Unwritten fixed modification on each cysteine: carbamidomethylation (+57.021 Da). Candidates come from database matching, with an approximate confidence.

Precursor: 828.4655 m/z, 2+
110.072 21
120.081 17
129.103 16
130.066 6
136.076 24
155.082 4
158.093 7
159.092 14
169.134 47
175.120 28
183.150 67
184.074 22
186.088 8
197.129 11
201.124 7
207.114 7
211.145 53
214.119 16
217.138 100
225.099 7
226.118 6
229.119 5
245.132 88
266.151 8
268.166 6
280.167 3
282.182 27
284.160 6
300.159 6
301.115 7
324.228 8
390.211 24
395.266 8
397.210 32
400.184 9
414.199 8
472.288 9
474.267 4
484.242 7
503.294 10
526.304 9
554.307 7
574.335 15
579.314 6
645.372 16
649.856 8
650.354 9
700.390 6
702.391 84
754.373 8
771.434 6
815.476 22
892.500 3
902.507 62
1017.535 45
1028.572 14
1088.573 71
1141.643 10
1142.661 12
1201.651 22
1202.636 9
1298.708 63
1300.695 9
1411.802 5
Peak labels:
y1 +R: 175.12
y4 +GAS: 390.21
y5 +I: 503.29
y6 +A: 574.34
y7 +A: 645.37
y8 +G: 702.39
y9 +L: 815.48
y10 +S: 902.51
y11 +D: 1017.54
y12 +A: 1088.57
y13 +L: 1201.65
y14 +P: 1298.71
y14++: 649.86
y15 +L: 1411.80
b2 +IM: 245.13
y1-NH3: 158.09
a2: 217.14
internal LP-CO: 183.15
internal SL: 201.12
internal LP: 211.15
internal PLA: 282.18
internal LPL: 324.23
internal LPLA: 395.27
internal PLAD: 397.21
internal PLADS: 484.24
y14++ iso1: 650.35
Proposed peptides:
#1 IMLPLADSLGAAIGASR, 99%
Mods: none; Chemical formula: C72H126N20O22S; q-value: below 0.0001; From protein: Probable electron transfer flavoprotein subunit alpha (NCU08004, Q7RVY2); Location: 248-264; Residues the ladder does not order: I1-M2, G14-S16

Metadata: The sample derives from Neurospora crassa. Sample details: strain: FGSC 2489; genotype: wild type; medium: Vogel's salts, pre-grown on 2% sucrose; treatment: D-xylose; dose: 2 mM; time: 2 minute. Digestion enzyme: trypsin. Instrument: Q Exactive.